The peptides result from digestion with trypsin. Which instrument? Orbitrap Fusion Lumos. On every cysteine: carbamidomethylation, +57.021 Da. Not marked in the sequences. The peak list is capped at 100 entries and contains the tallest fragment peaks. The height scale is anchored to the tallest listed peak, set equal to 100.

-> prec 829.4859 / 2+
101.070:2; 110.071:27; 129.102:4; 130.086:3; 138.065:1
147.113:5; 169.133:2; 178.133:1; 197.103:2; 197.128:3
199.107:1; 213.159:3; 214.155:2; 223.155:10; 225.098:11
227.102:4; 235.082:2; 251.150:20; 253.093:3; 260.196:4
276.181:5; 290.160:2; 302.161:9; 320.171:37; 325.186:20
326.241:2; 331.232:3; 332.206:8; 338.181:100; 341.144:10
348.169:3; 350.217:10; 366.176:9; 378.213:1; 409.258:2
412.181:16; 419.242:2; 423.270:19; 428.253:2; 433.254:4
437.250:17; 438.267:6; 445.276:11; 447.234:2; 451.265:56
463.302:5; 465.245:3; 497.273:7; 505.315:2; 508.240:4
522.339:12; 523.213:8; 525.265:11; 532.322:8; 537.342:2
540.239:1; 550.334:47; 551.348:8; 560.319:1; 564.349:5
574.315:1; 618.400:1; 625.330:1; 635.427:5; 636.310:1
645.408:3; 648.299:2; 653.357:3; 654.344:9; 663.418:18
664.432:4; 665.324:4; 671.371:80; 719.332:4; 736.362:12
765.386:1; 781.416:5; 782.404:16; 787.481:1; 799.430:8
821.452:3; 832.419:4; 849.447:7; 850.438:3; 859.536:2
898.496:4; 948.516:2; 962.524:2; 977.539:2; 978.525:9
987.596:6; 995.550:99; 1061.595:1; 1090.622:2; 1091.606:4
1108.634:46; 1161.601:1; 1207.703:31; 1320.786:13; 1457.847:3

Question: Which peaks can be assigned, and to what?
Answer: 101.070 (Q immonium), 110.071 (H immonium), 129.102 (y1-H2O), 130.086 (y1-NH3), 147.113 (y1), 169.133 (PV-CO internal), 197.103 (SH-CO internal), 197.128 (PV internal), 199.107 (PE-CO internal), 213.159 (LV internal), 223.155 (HL-CO internal), 225.098 (SH internal), 227.102 (PE internal), 251.150 (HL internal), 260.196 (y2), 320.171 (b3-H2O), 325.186 (PVQ internal), 326.241 (LVL internal), 331.232 (y3), 338.181 (b3), 341.144 (PEN internal), 350.217 (HLV internal), 412.181 (PENA internal), 423.270 (a4), 428.253 (y4-NH3), 433.254 (b4-H2O), 437.250 (SHLV internal), 438.267 (LPVQ internal), 445.276 (y4), 451.265 (b4), 463.302 (HLVL internal), 522.339 (a5), 525.265 (PENAL internal), 532.322 (b5-H2O), 550.334 (b5), 574.315 (y5), 635.427 (a6), 645.408 (b6-H2O), 653.357 (y6-H2O), 654.344 (y6-NH3), 663.418 (b6), 665.324 (PVQPEN internal), 671.371 (y6), 781.416 (y7-H2O), 782.404 (y7-NH3), 799.430 (y7), 859.536 (b8), 898.496 (y8), 977.539 (y9-H2O), 978.525 (y9-NH3), 987.596 (b9), 995.550 (y9), 1090.622 (y10-H2O), 1091.606 (y10-NH3), 1108.634 (y10), 1207.703 (y11), 1320.786 (y12), 1457.847 (y13)

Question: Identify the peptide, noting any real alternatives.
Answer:
1) ISHLVLPVQPENALK - very high, 99%

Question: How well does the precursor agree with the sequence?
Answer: Error +0.6 ppm vs. calculated m/z 829.4854.